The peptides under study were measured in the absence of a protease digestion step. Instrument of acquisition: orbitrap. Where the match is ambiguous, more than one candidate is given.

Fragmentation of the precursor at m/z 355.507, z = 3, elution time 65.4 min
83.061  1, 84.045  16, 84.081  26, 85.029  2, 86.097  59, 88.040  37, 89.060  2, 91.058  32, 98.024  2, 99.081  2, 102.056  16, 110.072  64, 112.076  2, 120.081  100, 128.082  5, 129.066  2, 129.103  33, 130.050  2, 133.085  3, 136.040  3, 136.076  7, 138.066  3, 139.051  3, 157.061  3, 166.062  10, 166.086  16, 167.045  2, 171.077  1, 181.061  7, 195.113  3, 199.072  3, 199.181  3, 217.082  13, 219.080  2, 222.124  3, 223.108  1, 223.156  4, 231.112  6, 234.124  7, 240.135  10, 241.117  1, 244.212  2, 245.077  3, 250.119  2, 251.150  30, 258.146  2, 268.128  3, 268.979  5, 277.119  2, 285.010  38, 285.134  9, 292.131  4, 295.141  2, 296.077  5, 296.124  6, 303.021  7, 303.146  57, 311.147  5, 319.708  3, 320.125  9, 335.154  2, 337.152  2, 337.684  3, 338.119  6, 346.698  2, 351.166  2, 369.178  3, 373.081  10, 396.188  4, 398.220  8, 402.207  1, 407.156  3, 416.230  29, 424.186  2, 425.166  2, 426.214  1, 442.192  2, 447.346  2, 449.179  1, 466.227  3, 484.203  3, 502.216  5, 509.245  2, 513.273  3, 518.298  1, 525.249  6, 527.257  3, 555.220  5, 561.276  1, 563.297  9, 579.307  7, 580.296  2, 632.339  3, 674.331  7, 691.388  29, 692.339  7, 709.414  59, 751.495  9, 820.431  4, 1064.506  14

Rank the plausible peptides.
{"DEKEFIHF": 0.99}

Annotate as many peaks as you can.
ion	m/z
imm E-H2O	84.045
imm K-NH3	84.081
imm L/I	86.097
a1	88.040
imm E	102.056
imm H	110.072
imm F	120.081
y1	166.086
a2	217.082
internal IH-CO	223.156
internal EK-H2O	240.135
b2	245.077
internal IH	251.150
internal EK	258.146
internal EF	277.119
y2-H2O	285.134
y2	303.146
y3-H2O	398.220
y6-NH3^2+	402.207
y3	416.230
b4-H2O	484.203
b4	502.216
internal KEFI	518.298
y4	563.297
y5-H2O	674.331
y5	692.339
y6	820.431
p	1064.506

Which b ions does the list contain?
b2 and b4.

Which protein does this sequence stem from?
Myb/SANT-like DNA-binding domain-containing protein 3 (MSANTD3, Q96H12), residues 152 to 159.

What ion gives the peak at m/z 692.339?
The ion y5 accounts for m/z 692.339: the last 5 residues (EFIHF), charge 1+.